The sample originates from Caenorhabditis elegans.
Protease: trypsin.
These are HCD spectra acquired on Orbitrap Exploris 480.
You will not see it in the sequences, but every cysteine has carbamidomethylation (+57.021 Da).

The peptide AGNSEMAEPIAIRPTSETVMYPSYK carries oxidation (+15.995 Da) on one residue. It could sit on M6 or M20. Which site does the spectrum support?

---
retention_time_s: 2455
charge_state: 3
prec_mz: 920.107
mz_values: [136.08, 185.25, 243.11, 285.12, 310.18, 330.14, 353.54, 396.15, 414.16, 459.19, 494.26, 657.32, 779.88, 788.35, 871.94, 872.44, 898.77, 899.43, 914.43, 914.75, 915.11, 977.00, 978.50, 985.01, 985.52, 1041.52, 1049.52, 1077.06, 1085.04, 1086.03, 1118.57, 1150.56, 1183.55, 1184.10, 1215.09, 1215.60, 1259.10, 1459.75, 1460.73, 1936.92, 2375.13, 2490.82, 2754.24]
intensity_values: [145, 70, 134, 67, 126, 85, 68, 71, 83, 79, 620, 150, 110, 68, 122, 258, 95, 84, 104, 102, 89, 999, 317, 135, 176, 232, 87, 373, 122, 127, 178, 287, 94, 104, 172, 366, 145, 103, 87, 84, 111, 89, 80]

When tested against y17++ at 977.00, y18++ at 1041.52 and y19++ at 1077.06, the placement at M6 holds and the placement at M20 does not. It is on M6, making the peptide AGNSEM(+15.99)AEPIAIRPTSETVMYPSYK.

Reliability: confident
Explained peaks:
m/z 310.18: y2+
m/z 494.26: y4+
m/z 657.32: y5+
m/z 788.35: y6+
m/z 779.88: y13++
m/z 871.94: y15++
m/z 977.00: y17++
m/z 1041.52: y18++
m/z 1077.06: y19++
m/z 1150.56: y20++
m/z 1215.09: y21++
m/z 243.11: b3+
m/z 330.14: b4+
m/z 459.19: b5+
m/z 1118.57: y20-CH4SO++
m/z 1183.55: b12-NH3+
m/z 898.77: p-CH4SO+++
m/z 914.43: p-NH3+++
m/z 136.08: imm. Y
m/z 1215.60: y21++ iso1